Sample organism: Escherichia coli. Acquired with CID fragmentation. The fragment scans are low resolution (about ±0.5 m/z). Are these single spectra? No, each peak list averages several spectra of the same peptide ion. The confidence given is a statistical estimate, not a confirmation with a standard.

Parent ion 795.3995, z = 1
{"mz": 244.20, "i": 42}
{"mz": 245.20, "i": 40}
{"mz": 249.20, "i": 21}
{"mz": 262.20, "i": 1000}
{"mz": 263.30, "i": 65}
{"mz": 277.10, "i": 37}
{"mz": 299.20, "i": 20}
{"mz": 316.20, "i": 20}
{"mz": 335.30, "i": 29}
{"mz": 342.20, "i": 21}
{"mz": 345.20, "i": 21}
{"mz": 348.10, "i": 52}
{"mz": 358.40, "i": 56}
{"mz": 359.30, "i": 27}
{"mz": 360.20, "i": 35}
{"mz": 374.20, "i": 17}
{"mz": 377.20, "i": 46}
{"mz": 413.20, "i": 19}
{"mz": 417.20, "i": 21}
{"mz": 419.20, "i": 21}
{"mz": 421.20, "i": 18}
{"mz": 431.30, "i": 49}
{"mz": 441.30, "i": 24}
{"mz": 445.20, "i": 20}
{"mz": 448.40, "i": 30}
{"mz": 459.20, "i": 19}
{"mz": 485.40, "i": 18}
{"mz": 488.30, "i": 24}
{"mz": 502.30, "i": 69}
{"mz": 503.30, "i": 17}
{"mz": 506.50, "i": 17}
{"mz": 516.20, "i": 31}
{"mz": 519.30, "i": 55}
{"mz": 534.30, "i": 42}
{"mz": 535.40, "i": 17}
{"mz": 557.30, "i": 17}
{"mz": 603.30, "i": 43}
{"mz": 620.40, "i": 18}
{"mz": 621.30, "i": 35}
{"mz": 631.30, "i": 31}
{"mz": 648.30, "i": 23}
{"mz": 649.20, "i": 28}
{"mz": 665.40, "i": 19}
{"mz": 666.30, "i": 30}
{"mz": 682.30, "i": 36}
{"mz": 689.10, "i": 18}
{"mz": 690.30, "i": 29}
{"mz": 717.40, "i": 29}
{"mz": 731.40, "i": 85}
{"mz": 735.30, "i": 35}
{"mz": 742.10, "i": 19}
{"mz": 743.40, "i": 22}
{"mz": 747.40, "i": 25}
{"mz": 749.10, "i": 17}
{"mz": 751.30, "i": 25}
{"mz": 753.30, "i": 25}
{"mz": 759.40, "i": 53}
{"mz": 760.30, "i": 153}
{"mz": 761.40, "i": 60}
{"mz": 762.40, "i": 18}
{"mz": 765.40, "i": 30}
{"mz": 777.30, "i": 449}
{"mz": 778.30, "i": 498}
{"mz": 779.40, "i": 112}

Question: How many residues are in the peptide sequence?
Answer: Peptide length = 7 residues.

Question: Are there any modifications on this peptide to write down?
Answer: The answer is no.

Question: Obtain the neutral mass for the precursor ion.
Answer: The neutral mass is 794.392 Da, from (m/z − 1.00728) × 1.

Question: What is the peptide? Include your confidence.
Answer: LYAADSR, probability 99%

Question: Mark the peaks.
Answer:
| m/z | ion |
|---|---|
| 262.20 | y_2 |
| 249.20 | a_2 |
| 777.30 | prec-H2O |
| 778.30 | prec-NH3 |

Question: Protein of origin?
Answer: Histidine-binding periplasmic protein (hisJ, P0AEU0), residues 109 to 115; number of other genes with the same peptide: 1.

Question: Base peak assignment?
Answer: mz=262.20; ion=y_2; description=the last 2 residues (SR), charge 1+